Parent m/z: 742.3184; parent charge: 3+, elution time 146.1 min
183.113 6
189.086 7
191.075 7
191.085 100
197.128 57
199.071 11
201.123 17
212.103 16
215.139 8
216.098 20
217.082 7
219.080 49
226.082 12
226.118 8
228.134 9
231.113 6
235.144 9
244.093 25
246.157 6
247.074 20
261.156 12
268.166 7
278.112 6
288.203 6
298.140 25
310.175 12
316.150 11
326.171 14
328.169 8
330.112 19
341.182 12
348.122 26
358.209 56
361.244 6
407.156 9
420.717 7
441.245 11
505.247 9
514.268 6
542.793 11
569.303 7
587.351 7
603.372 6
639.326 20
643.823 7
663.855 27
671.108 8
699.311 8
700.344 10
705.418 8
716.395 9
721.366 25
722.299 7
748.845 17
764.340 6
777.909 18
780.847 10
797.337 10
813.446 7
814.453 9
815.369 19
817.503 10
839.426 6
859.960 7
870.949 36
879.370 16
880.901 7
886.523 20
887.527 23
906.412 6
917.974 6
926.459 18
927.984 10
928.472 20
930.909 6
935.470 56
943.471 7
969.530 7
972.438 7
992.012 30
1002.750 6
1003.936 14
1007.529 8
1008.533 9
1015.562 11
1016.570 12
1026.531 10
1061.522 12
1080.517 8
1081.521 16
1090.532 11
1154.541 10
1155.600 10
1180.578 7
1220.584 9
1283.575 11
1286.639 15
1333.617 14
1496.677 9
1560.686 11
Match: SMMDTVYNEFKDMQM(ox)PNK - fairly confident; SMMDTVYNEFKDM(ox)QMPNK - doubtful
The fragments leave the site open.
Modifications: oxidation on M15
Molecular formula: C93H145N23O32S4
Bonds covered: 11 of 17
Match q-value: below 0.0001
Species: Chlorobaculum tepidum
Neutral mass: 2223.933 Da
Order not shown by the fragments: S1-M2, M3-D4, T5-V6, F10-K11, M13-Q14, N17-K18
Ions assigned (first sequence): 261.16 (y2 +NK), 358.21 (y3 +P), 505.25 (y4 +M(ox)), 764.34 (y6 +MQ), 879.37 (y7 +D), 1154.54 (y9 +FK), 1283.58 (y10 +E), 699.31 (y11++ +N), 1560.69 (y12 +Y), 780.85 (y12++), 880.90 (y14++ +TV), 1003.94 (y16++ +MD), 219.08 (b2 +SM), 341.18 (y3-NH3), 441.25 (y4-CH4SO), 569.30 (y5-CH4SO), 700.34 (y6-CH4SO), 815.37 (y7-CH4SO), 943.47 (y8-CH4SO), 1090.53 (y9-CH4SO), 1333.62 (y11-CH4SO), 1496.68 (y12-CH4SO), 748.85 (y12-CH4SO++), 722.30 (b12-H2O++), 191.09 (a2), 298.14 (internal DTV-H2O), 316.15 (internal DTV), 330.11 (internal MDT-H2O), 348.12 (internal MDT), 407.16 (internal YNE)

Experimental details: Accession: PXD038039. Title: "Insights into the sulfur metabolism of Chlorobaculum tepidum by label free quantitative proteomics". Species: Chlorobaculum tepidum TLS. Sample conditions: material: whole cell lysate; time: 20 hours post incubation. The sample was digested using trypsin. For these spectra the fragmentation method was HCD.